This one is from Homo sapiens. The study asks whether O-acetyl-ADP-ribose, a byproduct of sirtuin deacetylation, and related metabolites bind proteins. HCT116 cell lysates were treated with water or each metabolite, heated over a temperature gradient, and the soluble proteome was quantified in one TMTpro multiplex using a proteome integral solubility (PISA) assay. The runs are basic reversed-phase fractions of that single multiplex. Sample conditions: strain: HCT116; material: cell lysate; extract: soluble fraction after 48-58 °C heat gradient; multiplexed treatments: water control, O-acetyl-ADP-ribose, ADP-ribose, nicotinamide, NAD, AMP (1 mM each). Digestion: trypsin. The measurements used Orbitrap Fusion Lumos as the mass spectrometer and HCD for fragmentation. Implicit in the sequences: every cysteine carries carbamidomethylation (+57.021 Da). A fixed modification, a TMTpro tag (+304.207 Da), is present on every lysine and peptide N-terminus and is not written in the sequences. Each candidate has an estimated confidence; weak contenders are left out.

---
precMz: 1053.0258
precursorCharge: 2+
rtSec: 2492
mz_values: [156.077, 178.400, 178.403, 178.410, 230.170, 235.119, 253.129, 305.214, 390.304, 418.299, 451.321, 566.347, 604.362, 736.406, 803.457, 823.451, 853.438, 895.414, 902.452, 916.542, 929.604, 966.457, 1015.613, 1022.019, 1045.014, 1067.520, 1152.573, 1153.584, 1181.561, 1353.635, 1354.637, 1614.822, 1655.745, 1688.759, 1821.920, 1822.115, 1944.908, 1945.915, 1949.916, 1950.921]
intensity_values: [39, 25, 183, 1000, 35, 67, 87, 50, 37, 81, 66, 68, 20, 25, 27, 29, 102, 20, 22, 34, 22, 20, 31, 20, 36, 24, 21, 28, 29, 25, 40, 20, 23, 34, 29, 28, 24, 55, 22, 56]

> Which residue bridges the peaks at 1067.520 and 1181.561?
Delta = 114.041; match: asparagine (N) (residue mass 114.043).

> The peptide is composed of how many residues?
Peptide length = 13 residues.

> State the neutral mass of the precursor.
2104.037 Da, i.e. (m/z − 1.00728) × 2.

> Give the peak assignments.
y1 (451.321) | y2 (566.347) | y5 (823.451) | y8 (1152.573) | y9 (1354.637) | b1 (418.299) | b3 (604.362) | b6 (1067.520) | b7 (1181.561) | b9 (1353.635) | a1 (390.304) | whole tag (305.214) | y8 13C (1153.584)

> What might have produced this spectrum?
LGEM(ox)W(ox)NNTAADDK (confidence 90%)

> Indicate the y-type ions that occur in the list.
y1, y2, y5, y8 and y9.

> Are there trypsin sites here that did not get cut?
Missed sites: 0.

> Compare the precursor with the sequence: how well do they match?
Calculation gives m/z 1053.0269, hence an error of -1.0 ppm.

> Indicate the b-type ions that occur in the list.
b1, b3, b6, b7 and b9.